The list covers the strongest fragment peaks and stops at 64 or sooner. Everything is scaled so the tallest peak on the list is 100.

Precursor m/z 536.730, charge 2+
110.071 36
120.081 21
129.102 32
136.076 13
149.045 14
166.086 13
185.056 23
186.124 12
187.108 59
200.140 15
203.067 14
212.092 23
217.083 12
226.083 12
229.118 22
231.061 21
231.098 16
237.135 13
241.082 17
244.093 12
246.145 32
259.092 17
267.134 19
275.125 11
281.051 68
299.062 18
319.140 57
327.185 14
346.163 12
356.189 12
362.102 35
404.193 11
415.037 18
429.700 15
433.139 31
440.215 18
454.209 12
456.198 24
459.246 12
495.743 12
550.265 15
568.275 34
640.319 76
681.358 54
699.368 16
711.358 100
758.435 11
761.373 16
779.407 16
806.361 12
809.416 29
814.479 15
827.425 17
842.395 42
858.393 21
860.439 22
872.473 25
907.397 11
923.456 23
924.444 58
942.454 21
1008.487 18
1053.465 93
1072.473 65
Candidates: {"DDMAIAHHY": 0.99}
PTMs: none
Theoretical neutral mass: 1071.4444 Da
Bond coverage: 5 of 8
Residues whose order the peaks leave open: I5-A6, H8-Y9
Assigned peaks:
110.071 36 immonium H
120.081 21 none
129.102 32 none
136.076 13 immonium Y
149.045 14 none
166.086 13 none
185.056 23 none
186.124 12 none
187.108 59 none
200.140 15 none
203.067 14 a2
212.092 23 none
217.083 12 none
226.083 12 none
229.118 22 none
231.061 21 b2
231.098 16 none
237.135 13 none
241.082 17 none
244.093 12 none
246.145 32 none
259.092 17 none
267.134 19 none
275.125 11 none
281.051 68 none
299.062 18 none
319.140 57 y2
327.185 14 none
346.163 12 int AHH
356.189 12 none
362.102 35 b3
404.193 11 none
415.037 18 none
429.700 15 none
433.139 31 b4
440.215 18 none
454.209 12 none
456.198 24 y3
459.246 12 int IAHH
495.743 12 none
550.265 15 none
568.275 34 none
640.319 76 y5
681.358 54 none
699.368 16 none
711.358 100 y6
758.435 11 none
761.373 16 none
779.407 16 none
806.361 12 none
809.416 29 none
814.479 15 none
827.425 17 none
842.395 42 y7
858.393 21 none
860.439 22 none
872.473 25 none
907.397 11 none
923.456 23 none
924.444 58 none
942.454 21 none
1008.487 18 none
1053.465 93 none
1072.473 65 none

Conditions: The sample was prepared from Homo sapiens. The sample: material: primary tumor tissue (large intestine); clinical group: colorectal adenocarcinoma; extract: HLA class I peptides (W6/32 immunoprecipitation). These peptides were analyzed without prior protease digestion. Recorded on Orbitrap Ascend.